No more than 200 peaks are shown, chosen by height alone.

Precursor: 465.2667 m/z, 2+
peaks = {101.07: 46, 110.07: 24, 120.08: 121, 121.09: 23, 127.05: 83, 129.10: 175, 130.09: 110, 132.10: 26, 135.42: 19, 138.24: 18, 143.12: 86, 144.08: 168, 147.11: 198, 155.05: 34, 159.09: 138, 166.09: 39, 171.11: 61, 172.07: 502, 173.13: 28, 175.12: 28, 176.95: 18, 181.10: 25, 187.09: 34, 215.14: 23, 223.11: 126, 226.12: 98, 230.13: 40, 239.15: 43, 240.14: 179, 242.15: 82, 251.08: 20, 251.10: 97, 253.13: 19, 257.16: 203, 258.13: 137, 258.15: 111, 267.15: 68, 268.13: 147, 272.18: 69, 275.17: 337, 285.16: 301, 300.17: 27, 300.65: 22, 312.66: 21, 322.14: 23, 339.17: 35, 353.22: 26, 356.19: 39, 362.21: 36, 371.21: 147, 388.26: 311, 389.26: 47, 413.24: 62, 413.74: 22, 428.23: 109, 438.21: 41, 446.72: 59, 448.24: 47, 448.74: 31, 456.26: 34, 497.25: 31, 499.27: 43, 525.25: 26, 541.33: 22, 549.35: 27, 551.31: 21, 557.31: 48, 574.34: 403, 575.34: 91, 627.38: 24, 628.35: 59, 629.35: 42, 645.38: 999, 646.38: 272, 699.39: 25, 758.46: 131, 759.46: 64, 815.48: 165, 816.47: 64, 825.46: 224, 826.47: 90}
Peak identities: 147.11 = y1 +K, 275.17 = y2 +Q, 388.26 = y3 +I, 574.34 = y4 +W, 645.38 = y5 +A, 758.46 = y6 +L, 815.48 = y7 +G, 172.07 = b2 +NG, 285.16 = b3 +L, 356.19 = b4 +A, 129.10 = y1-18, 130.09 = y1-17, 557.31 = y4-17, 628.35 = y5-17, 155.05 = b2-17, 267.15 = b3-18, 268.13 = b3-17, 339.17 = b4-17, 525.25 = b5-17, 144.08 = a2, 257.16 = a3, 456.26 = precursor-18^2, 143.12 = int(GL-28), 171.11 = int(GL), 230.13 = int(AW-28), 242.15 = int(IQ), 258.13 = int(AW), 272.18 = int(WI-28), 300.17 = int(WI), 371.21 = int(LAW), 428.23 = int(WIQ), 499.27 = int(AWIQ), 101.07 = imm. Q, 159.09 = imm. W, 389.26 = y3 isotope, 575.34 = y4 isotope, 629.35 = y5-17 isotope, 646.38 = y5 isotope, 759.46 = y6 isotope
Proposed sequence: NGLAWIQK, probability 0.99
Modified residues: none | Calculated mass: 928.5131 Da | Precursor error: +6.2 ppm | Matched intensity: 74% | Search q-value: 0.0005 | Protein: SLH domain-containing protein (GFC01_06525, A0A6N7IPE9) | Position in protein: 236-243 | Residues whose order the peaks leave open: none

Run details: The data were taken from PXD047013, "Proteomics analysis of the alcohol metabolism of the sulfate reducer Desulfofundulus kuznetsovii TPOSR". Sample organism: Desulfofundulus sp. TPOSR. Experimental condition: strain: TPOSR (DSM 110707); genome: GCF_011393055.1; material: cells; treatment: methanol (20 mM) as electron donor; time: mid-exponential phase. The proteins underwent trypsin digestion. Peptides were fragmented with HCD and the spectra were recorded on Orbitrap Exploris 480.